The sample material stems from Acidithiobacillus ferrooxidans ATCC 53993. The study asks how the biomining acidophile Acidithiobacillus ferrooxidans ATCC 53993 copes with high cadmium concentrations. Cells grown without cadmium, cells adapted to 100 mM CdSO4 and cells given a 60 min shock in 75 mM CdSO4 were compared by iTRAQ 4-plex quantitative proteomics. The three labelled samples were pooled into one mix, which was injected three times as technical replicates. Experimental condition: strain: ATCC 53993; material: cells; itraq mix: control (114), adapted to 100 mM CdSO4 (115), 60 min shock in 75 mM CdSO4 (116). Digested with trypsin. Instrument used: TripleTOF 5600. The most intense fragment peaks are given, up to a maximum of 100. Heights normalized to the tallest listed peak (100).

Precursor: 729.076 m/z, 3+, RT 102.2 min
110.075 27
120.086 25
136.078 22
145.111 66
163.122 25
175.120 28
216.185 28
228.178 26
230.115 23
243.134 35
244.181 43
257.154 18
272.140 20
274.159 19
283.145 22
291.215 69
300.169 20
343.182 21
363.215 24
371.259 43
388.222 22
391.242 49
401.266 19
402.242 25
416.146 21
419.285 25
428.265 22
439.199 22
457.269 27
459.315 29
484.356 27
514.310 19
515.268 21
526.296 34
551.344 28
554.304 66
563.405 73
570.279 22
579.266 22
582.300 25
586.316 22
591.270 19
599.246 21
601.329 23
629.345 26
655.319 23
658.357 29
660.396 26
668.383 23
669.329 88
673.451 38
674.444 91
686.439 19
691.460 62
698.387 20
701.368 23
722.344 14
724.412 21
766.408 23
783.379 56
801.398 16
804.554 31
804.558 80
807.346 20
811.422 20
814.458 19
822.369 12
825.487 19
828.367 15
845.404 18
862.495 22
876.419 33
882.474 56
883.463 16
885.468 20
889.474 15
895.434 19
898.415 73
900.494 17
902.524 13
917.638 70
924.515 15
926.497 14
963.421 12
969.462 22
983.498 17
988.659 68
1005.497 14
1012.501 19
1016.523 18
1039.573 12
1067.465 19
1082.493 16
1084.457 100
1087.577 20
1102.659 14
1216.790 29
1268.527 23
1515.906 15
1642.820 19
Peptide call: [iTRAQ4plex]-VFYDNDADLALIQK[iTRAQ4plex]K[iTRAQ4plex]
Estimated probability: 99%
Modifications: an iTRAQ 4-plex tag on the N-terminus, an iTRAQ 4-plex tag on K14 and an iTRAQ 4-plex tag on K15; Chemical formula: C92[13C]9H161N22[15N]3O28; Bonds covered: 14 of 14; From protein: Ketol-acid reductoisomerase (NADP(+)) (ilvC, B5EP52); Species: Acidithiobacillus ferrooxidans; Precursor neutral mass: 2184.206 Da; Order not shown by the fragments: none
Peak identities:
  136.078 imm Y
  216.185 a1
  244.181 b1
  291.215 y1
  391.242 b2
  459.315 y5²⁺
  554.304 b3
  563.405 y2
  669.329 b4
  674.444 y3-NH3
  691.460 y3
  783.379 b5
  804.554 y4
  889.474 y13-NH3²⁺
  898.415 b6
  917.638 y5
  969.462 b7
  988.659 y6
  1067.465 b8-NH3
  1084.457 b8
  1216.790 y8